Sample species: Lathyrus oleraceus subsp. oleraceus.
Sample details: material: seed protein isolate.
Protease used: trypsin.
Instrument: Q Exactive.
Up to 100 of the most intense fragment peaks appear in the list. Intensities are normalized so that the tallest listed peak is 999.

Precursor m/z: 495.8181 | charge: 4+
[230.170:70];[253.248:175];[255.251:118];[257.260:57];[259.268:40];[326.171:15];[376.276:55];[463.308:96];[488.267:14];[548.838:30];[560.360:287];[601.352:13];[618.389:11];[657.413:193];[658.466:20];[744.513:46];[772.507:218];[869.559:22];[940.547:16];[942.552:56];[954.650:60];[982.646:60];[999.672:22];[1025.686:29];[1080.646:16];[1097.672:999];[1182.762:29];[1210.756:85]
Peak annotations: 376.276 = y1 +K[TMT6plex], 463.308 = y2 +S, 560.360 = y3 +P, 657.413 = y4 +P, 658.466 = b2 +[TMT6plex]-AK[TMT6plex], 772.507 = b3 +N, 869.559 = b4 +P, 982.646 = b5 +L, 1097.672 = b6 +D, 1210.756 = b7 +L, 1080.646 = b6-NH3, 744.513 = a3, 954.650 = a5, 1182.762 = a7, 326.171 = int. PLD, 230.170 = whole tag
Candidates:
1. [TMT6plex]-AK[TMT6plex]NPLDLLPPSK[TMT6plex] (prob. 99%)
Modified residues: a TMT 6/10/11-plex tag on the N-terminus, a TMT 6/10/11-plex tag on K2 and a TMT 6/10/11-plex tag on K12
Calculated monoisotopic mass: 1979.2388 Da
Precursor mass error: +2.3 ppm
Explained intensity: 80%
Precursor neutral mass: 1979.243 Da